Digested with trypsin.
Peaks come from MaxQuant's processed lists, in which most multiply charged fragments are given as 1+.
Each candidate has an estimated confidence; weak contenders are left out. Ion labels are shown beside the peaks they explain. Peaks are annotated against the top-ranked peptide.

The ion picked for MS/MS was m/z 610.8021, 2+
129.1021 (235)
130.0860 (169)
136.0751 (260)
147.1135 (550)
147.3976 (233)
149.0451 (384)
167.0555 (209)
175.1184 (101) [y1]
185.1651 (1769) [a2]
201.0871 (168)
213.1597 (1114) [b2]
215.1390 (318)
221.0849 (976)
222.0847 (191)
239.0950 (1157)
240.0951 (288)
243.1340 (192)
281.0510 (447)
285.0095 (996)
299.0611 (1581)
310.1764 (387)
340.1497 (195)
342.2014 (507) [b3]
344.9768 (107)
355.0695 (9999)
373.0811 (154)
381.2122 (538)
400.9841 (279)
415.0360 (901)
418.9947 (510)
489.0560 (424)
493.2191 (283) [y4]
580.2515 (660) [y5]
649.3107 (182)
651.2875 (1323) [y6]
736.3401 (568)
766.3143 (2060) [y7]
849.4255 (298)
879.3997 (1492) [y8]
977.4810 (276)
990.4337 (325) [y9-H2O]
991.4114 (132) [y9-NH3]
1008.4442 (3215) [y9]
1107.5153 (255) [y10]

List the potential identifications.
#1 LVELDASSC(+57.02)AR | high